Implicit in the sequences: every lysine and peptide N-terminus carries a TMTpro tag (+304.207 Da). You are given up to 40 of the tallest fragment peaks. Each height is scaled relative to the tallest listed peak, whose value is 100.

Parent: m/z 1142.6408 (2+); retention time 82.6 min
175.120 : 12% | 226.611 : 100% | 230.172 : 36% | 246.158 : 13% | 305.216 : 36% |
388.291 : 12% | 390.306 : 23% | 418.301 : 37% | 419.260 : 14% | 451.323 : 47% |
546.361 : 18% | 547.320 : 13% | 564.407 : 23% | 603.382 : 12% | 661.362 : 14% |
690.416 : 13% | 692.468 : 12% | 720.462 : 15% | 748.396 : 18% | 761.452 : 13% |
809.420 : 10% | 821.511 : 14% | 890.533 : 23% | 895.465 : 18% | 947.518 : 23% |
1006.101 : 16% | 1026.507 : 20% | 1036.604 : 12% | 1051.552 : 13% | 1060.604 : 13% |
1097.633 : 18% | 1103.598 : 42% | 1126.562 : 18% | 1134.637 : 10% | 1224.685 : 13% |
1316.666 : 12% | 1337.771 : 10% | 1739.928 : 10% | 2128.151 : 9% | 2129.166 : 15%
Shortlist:
* IQGSAGEISTSQEQLK: 99%
Modified residues: only the fixed ones
Molecular formula: C85[13C]14H168N22[15N]4O34
Calculated mass: 2283.2567 Da
Mass error: +4.5 ppm
Share of listed intensity explained: 40%
Bond coverage: 12 of 15
Protein: NFX1-type zinc finger-containing protein 1 (Znfx1, Q8R151)
Position in protein: 1642-1657
Species: Mus musculus
Observed mass: 2283.267 Da
Residues the ladder does not order: G6-E7, S9-T10, S11-Q12
Fragment matches:
m/z 305.216: intact tag
m/z 390.306: a1
m/z 418.301: b1
m/z 451.323: y1
m/z 546.361: b2
m/z 564.407: y2
m/z 603.382: b3
m/z 690.416: b4
m/z 692.468: y3
m/z 761.452: b5
m/z 821.511: y4
m/z 947.518: b7
m/z 1036.604: y6
m/z 1060.604: b8
m/z 1224.685: y8
m/z 1337.771: y9

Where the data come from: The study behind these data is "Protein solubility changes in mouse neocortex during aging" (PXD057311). Species of origin: Mus musculus. The sample: run type: fraction series; material: neocortex; fraction: basic pH fraction 64. Proteins were subjected to digestion with trypsin. The peptide ions were fragmented by HCD; the mass spectrometer was Orbitrap Exploris 480.